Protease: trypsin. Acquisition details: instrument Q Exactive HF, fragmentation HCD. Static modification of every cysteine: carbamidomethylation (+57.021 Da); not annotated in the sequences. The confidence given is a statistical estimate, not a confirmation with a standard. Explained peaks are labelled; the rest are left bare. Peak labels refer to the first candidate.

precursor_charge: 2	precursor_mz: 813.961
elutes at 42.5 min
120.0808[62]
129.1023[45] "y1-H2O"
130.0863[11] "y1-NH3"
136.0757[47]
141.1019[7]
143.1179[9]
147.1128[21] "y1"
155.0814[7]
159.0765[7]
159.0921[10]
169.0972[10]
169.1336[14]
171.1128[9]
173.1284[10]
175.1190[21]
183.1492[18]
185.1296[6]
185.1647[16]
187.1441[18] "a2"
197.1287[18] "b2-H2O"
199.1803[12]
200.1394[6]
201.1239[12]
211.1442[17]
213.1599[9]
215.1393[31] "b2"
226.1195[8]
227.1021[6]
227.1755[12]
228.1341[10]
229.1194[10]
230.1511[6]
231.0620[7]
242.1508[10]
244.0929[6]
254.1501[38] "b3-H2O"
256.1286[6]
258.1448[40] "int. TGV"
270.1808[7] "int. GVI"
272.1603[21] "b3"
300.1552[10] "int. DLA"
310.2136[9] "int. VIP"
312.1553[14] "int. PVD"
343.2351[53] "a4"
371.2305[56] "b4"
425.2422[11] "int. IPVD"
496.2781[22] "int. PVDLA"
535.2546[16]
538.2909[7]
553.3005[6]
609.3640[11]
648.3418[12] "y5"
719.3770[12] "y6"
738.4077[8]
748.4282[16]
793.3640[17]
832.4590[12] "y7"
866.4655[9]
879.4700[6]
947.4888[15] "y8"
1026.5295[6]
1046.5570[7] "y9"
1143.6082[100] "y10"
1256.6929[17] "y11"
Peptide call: ITGVIPVDLAVE(me)QMK
Posterior probability: 35%
Not ruled out: something unlisted (65%)
Measured neutral mass: 1625.907 Da